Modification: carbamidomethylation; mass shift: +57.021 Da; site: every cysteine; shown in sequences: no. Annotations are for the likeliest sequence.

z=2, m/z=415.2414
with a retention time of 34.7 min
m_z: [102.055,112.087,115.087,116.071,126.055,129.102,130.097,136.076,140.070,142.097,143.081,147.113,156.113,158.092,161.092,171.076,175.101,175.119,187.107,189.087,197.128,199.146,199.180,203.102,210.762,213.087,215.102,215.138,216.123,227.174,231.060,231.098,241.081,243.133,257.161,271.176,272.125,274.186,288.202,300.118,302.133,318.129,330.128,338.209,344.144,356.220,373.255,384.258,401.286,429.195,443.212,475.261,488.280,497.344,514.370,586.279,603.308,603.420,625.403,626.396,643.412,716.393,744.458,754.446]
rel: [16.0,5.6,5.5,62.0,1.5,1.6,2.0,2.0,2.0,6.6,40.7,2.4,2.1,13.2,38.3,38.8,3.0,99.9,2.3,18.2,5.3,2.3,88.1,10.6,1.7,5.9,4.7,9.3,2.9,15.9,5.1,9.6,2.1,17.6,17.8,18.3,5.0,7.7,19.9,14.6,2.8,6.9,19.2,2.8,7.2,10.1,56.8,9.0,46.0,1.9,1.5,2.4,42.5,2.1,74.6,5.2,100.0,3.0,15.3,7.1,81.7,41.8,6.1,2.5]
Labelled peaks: 175.119 [y_1 +R], 274.186 [y_2 +V], 373.255 [y_3 +V], 488.280 [y_4 +D], 603.308 [y_5 +D], 716.393 [y_6 +L], 227.174 [b_2 +LL], 158.092 [y_1-NH3], 257.161 [y_2-NH3], 586.279 [y_5-NH3], 199.180 [a_2], 187.107 [internal DV-CO], 215.102 [internal DV], 231.060 [internal DD], 330.128 [internal DDV], 344.144 [internal LDD], 429.195 [internal DDVV], 443.212 [internal LDDV], 112.087 [immonium R-NH3]
Proposed sequence: LLDDVVR
Match confidence: 0.99
Calculated monoisotopic mass: 828.4705 Da
Precursor mass error: -2.7 ppm
Backbone bonds with an ion: 6 of 6
Stretches of unproven order: none

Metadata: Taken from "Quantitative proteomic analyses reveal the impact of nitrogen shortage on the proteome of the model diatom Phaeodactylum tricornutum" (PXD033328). The sample material stems from Phaeodactylum tricornutum. Sample conditions: strain: Pt1 CCMP2561; material: cells; time: 7 days. Proteins were subjected to digestion with trypsin. These are HCD spectra acquired on Q Exactive HF.